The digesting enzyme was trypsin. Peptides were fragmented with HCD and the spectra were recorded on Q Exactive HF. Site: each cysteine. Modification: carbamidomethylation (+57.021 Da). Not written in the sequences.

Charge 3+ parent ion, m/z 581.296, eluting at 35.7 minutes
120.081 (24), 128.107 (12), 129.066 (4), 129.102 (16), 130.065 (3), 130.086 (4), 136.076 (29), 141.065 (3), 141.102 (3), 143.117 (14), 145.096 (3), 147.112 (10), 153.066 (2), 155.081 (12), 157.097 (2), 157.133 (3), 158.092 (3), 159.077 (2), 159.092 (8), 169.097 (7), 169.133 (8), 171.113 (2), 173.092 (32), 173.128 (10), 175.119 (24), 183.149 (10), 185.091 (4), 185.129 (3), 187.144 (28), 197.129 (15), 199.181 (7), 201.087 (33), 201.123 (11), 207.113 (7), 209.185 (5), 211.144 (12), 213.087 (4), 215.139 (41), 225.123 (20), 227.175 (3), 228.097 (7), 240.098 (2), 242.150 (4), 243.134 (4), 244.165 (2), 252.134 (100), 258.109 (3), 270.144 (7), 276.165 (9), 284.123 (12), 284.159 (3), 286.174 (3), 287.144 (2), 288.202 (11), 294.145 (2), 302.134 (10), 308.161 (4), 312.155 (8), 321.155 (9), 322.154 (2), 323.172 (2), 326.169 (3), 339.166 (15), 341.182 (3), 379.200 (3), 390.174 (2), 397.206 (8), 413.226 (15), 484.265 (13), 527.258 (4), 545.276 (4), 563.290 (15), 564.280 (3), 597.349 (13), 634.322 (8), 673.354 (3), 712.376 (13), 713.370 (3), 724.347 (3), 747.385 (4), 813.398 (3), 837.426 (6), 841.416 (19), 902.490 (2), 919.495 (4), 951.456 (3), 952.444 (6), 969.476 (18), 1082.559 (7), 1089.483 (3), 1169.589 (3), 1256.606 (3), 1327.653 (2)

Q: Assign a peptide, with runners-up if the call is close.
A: AETLASSLQEDLAHTR
Confidence: 0.99

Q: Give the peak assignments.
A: 158.092 (y(1)-NH3), 173.092 (a(2)), 175.119 (y(1)), 201.087 (b(2)), 207.113 (y(3)(2+)), 276.165 (y(2)), 284.123 (b(3)-H2O), 286.174 (internal-TLA), 302.134 (b(3)), 397.206 (b(4)-H2O), 413.226 (y(3)), 484.265 (y(4)), 597.349 (y(5)), 712.376 (y(6)), 841.416 (y(7)), 951.456 (y(8)-H2O), 952.444 (y(8)-NH3), 969.476 (y(8)), 1082.559 (y(9)), 1169.589 (y(10)), 1256.606 (y(11)), 1327.653 (y(12))

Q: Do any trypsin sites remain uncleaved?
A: Missed cleavages: none.

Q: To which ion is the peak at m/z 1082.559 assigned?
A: The ion at m/z 1082.559 is y(9), corresponding to the last 9 residues (LQEDLAHTR), charge 1+.

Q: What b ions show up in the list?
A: b2 and b3.

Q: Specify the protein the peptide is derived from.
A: Cytospin-A (SPECC1L, Q69YQ0), residues 619 to 634.